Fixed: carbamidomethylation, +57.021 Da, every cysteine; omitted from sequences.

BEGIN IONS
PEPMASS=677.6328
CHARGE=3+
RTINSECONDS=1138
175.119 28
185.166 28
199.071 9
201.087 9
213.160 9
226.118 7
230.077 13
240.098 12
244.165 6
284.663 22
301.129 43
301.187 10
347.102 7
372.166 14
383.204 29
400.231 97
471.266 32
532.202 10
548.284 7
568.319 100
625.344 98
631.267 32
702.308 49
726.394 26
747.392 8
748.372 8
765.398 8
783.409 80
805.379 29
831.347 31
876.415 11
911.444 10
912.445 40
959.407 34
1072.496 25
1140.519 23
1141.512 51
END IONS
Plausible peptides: {"YHACVAEQCEGTGPAPQR": "near certain, 99%"}
PTMs: only the fixed ones
Molecular formula: C83H127N27O29S2
Calculated monoisotopic mass: 2029.8734 Da
Precursor error: +1.5 ppm
Measured neutral mass: 2029.877 Da
Residues whose order the peaks leave open: Y1-H2, P16-Q17
Peak identities: 175.119 y1+; 201.087 int. AE; 226.118 int. PQ; 284.663 y5++; 301.129 b2+; 347.102 int. CEG; 372.166 b3+; 383.204 y3-NH3+; 400.231 y3+; 471.266 y4+; 532.202 b4+; 568.319 y5+; 625.344 y6+; 631.267 b5+; 702.308 b6+; 726.394 y7+; 765.398 y8-H2O+; 783.409 y8+; 831.347 b7+; 912.445 y9+; 959.407 b8+; 1072.496 y10+

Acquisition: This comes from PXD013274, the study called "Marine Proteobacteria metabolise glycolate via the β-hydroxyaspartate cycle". The sample was obtained from Paracoccus denitrificans PD1222. Recorded for this sample: strain: PD1222; material: cells; time: mid-exponential phase; extract: SDS lysate, tryptic peptides (SP3). Proteins were digested with trypsin. Tandem mass spectra were obtained on Q Exactive.